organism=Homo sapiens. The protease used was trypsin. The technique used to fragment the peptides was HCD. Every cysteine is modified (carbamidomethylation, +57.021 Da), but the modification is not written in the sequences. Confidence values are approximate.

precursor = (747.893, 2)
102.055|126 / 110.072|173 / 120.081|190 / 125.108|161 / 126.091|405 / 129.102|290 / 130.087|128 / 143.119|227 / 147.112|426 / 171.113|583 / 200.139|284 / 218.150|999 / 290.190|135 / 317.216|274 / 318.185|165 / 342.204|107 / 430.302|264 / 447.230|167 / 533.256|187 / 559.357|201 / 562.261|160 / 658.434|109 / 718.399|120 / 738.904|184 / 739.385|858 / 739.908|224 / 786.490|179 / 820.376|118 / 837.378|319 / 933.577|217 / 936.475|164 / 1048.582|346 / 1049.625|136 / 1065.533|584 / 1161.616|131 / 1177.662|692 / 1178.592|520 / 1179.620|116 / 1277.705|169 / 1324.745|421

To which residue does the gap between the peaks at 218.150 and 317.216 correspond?
The residue matching the gap of 99.066 is valine (V), residue mass 99.068.

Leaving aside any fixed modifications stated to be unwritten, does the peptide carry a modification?
Yes; acetylation on the N-terminus.

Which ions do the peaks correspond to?
147.11 (y1 +K); 218.15 (y2 +A); 317.22 (y3 +V); 430.30 (y4 +L); 559.36 (y5 +E); 786.49 (y7 +QV); 1048.58 (y9 +DF); 171.11 (b1 +(ac)-K); 318.19 (b2 +F); 447.23 (b3 +E); 562.26 (b4 +D); 837.38 (b6 +FQ); 533.26 (b8++ +VE); 1178.59 (b9 +L); 129.10 (y1-H2O); 130.09 (y1-NH3); 200.14 (y2-H2O); 143.12 (a1); 290.19 (a2); 738.90 (prec-H2O++); 739.39 (prec-NH3++); 342.20 (internal VEL); 102.06 (E immonium); 120.08 (F immonium)

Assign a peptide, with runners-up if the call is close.
(ac)-KFEDFQVELVAK
Match confidence: 0.99
Alternatives: none

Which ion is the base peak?
For m/z 218.150, the assignment is y2: the last 2 residues (AK), charge 1+.

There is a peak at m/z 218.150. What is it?
The peak at m/z 218.150 comes from y2, that is, the last 2 residues (AK), charge 1+.

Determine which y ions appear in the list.
y1, y2, y3, y4, y5, y7 and y9.

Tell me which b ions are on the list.
b1, b2, b3, b4, b6, b8 and b9.